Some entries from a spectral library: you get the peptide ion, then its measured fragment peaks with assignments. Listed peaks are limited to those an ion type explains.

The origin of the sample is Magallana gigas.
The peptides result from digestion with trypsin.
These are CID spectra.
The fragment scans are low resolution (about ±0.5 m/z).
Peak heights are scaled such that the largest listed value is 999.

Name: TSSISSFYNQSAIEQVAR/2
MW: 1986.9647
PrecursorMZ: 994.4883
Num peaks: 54
345.3 68 y3
458.4 56 b5-H2O
473.4 307 y4
474.3 56 y4 13C
584.4 61 y5-H2O
602.3 924 y5
603.3 271 y5 13C
692.4 100 b7-H2O
693.4 55 b7-H2O 13C
710.4 95 b7
715.4 492 y6
716.5 179 y6 13C
786.6 314 y7
787.6 100 y7 13C
800.6 201 y14++
855.4 198 b8-H2O
873.5 772 y8
874.5 423 y8 13C
900.6 235 y16++
985.6 172 precursor-H2O++
1001.6 106 y9
1002.7 64 y9 13C
1097.6 102 b10-H2O or y10-H2O
1098.5 247 b10-NH3 or y10-NH3
1115.6 999 y10
1116.6 491 y10 13C
1184.6 56 b11-H2O
1185.6 73 b11-NH3
1202.6 92 b11
1255.6 147 b12-H2O
1261.7 96 y11-NH3
1273.7 70 b12
1274.6 66 b12 13C
1278.7 782 y11
1279.6 555 y11 13C
1368.6 139 b13-H2O
1386.8 285 b13
1387.6 166 b13 13C
1425.7 285 y12
1426.7 181 y12 13C
1497.8 60 b14-H2O
1498.8 56 b14-H2O 13C
1512.9 378 y13
1513.7 349 y13 13C
1515.8 111 b14
1516.8 94 b14 13C
1599.8 325 y14
1600.8 159 y14 13C
1626.9 72 b15-NH3
1743.0 140 b16
1744.0 123 b16 13C
1797.0 54 b17-NH3
1813.9 85 b17
1814.9 75 b17 13C
Reliability: 0.99

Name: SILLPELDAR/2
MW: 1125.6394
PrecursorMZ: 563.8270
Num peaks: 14
173.1 40 a2
201.1 56 b2
314.3 249 b3
399.4 81 a4
427.3 346 b4
428.4 37 b4 13C
506.4 58 b5-H2O
700.4 999 y6
701.4 190 y6 13C
813.4 157 y7
814.6 51 y7 13C
881.5 26 b8
926.5 211 y8
927.7 47 y8 13C
Reliability: 0.99

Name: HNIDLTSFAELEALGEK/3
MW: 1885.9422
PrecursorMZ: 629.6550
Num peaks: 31
333.3 493 y3
446.3 267 y4
464.7 88 b8++
480.2 88 b4 or y9++
491.4 69 b9-H2O++
500.4 469 b9++
517.3 371 y5
518.3 105 y5 13C
564.9 483 b10++
593.3 116 b5
612.4 581 b11-H2O++
621.5 154 b11++
646.3 557 y6
647.4 143 y6 13C
685.8 355 b12++
694.4 177 b6
721.5 959 b13++
759.5 343 y7
760.6 104 y7 13C
778.1 999 b14++
781.5 183 b7
782.4 89 b7 13C
806.6 293 b15++
888.5 277 y8
889.5 117 y8 13C
928.4 131 b8
929.6 87 b8 13C
959.5 163 y9
999.4 89 b9
1128.5 178 b10
1129.4 85 b10 13C
Reliability: 0.99

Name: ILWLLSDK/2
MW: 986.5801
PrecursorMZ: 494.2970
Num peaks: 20
199.1 160 a2
227.2 190 b2
349.3 67 y3
381.4 45 y6++
413.3 71 b3
414.3 15 b3 13C
462.3 99 y4
463.3 13 y4 13C
485.4 51 precursor-H2O++
526.3 49 b4
527.3 14 b4 13C
575.3 101 y5
576.3 31 y5 13C
639.3 56 b5
640.4 19 b5 13C
726.5 11 b6
761.4 999 y6
762.4 333 y6 13C
874.5 49 y7
875.5 12 y7 13C
Reliability: 0.98

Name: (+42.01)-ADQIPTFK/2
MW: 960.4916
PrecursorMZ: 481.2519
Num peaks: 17
229.1 49 b2
357.1 139 b3
395.3 41 y3
424.8 336 y7++
452.3 45 b4-H2O
470.2 827 b4
471.4 71 b4 13C
472.4 371 precursor-H2O++
474.3 61 y4-H2O
492.3 999 y4
493.3 57 y4 13C
567.2 35 b5
605.3 212 y5
606.3 22 y5 13C
733.4 32 y6
797.5 29 b7-H2O
815.4 30 b7
Reliability: 0.99